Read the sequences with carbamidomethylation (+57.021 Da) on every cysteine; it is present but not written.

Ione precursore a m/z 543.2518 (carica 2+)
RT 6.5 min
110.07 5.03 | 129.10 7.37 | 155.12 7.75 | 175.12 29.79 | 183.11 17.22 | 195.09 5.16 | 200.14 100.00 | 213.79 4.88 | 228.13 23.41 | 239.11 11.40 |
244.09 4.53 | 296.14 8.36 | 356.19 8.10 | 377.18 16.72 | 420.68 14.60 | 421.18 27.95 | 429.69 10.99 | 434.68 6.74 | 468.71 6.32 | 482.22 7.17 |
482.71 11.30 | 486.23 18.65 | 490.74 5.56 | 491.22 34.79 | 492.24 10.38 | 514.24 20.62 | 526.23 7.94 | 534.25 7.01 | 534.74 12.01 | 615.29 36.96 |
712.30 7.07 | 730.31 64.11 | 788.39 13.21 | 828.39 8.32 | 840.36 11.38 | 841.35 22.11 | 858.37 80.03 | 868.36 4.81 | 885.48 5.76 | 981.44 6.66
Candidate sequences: {"NLQDTHSDR": "very high"}
Mods: none | Precursor error: -0.6 ppm | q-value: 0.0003 | Species: Danio rerio | Observed mass: 1084.489 Da | Specificity: one end was not made by the enzyme | Stretches of unproven order: S7-D8
Ions assigned: 175.12 = y1, 377.18 = y3, 514.24 = y4, 615.29 = y5, 730.31 = y6, 858.37 = y7, 429.69 = y7++, 486.23 = y8++, 228.13 = b2, 356.19 = b3, 712.30 = y6-H2O, 840.36 = y7-H2O, 841.35 = y7-NH3, 420.68 = y7-H2O++, 421.18 = y7-NH3++, 200.14 = a2, 534.25 = precursor-H2O++, 534.74 = precursor-NH3++, 239.11 = int(TH), 244.09 = int(QD), 110.07 = immonium H

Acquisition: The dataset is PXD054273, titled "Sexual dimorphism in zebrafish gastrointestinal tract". Sample: Danio rerio. The sample: material: gastrointestinal tract. Enzymatic digestion was performed using trypsin. Instrument and fragmentation method: Q Exactive HF, HCD.